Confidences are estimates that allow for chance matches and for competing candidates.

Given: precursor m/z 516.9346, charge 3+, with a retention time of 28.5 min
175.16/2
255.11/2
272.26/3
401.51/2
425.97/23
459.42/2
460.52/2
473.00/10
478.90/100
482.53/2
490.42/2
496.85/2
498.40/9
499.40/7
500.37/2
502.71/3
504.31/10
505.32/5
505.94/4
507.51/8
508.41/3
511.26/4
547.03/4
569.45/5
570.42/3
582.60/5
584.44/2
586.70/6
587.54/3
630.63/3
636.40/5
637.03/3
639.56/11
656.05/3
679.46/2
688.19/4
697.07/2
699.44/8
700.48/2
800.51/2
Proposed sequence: DRNALETYASRPR
Match probability: 99%
Mods: none | Chemical formula: C64H105N23O22 | Cleavages seen: 7 of 12 | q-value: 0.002 | Peptide ends: one end was not made by the enzyme | Order taken from the database: R2-N3, Y8-P12
Assigned peaks:
175.16,y1
425.97,y7++
478.90,y12+++
490.42,y8++
498.40,y4-NH3
547.03,y9++
569.45,y5-NH3
582.60,y10++
639.56,y11++ or b11++
688.19,b12++
699.44,b6
700.48,b6 M+1
800.51,b7

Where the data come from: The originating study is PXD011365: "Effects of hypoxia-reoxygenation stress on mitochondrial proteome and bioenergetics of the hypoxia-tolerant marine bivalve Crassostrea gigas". Sample from Magallana gigas. The sample: material: gill mitochondria. Protease for the digest: trypsin. Which fragmentation method? CID. Fragment m/z values are accurate only to about 0.5.